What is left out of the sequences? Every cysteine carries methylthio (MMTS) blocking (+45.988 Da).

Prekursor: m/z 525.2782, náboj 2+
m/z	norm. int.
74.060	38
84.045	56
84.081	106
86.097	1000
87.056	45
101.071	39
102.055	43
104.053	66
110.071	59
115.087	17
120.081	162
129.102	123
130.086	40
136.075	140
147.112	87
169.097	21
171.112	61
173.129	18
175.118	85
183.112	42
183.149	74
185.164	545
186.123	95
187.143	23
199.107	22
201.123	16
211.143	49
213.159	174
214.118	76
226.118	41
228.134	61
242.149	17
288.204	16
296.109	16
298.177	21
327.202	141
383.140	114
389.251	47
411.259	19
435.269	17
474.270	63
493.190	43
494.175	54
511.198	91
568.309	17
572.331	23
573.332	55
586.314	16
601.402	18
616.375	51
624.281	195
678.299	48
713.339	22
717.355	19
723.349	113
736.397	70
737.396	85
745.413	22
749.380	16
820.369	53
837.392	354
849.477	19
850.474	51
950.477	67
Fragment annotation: immonium L/I at 86.097 | a2 at 185.164 | y7 at 837.392 | y5 at 624.281 | b2 at 213.159 | b3 at 327.202 | y1-H2O at 129.102 | y3 at 383.140 | y6 at 723.349 | immonium K-NH3 at 84.081 | internal NV-CO at 186.123 | y4 at 511.198 | y1 at 147.112 | internal NV at 214.118 | y8 at 950.477 | internal LN at 228.134 | immonium Q-NH3 at 84.045 | y4-NH3 at 494.175 | y7-NH3 at 820.369 | immonium N at 87.056 | y4-H2O at 493.190 | y1-NH3 at 130.086 | immonium Q at 101.071 | internal LQ at 242.149 | y2 at 296.109
Top candidate: VLNVLQSCK, probability 99%
PTMs: only the fixed ones; Formula: C44H80N12O13S2; Precursor error: +0.9 ppm; Matched intensity: 69%; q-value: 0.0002; Protein match: Replication factor C subunit 3 (RFC3, P38629); Position in protein: 208-216; Taxon: Saccharomyces cerevisiae; Measured neutral mass: 1048.542 Da

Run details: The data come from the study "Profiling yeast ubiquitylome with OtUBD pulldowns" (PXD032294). The sample originates from Saccharomyces cerevisiae. The study tests an affinity resin built from a high-affinity ubiquitin-binding domain (OtUBD) for enriching ubiquitylated proteins from budding yeast lysates. One experiment compares OtUBD resin with a control resin under native and denaturing lysis. A second compares OtUBD-enriched ubiquitylomes of wild-type yeast with E3 ligase deletion strains (bre1Δ, pib1Δ) by label-free quantitation. Sample conditions: material: whole cell lysate, affinity pulldown eluate; medium: YPD; time: mid-exponential phase. Digestion was done with trypsin. Acquired on Q Exactive.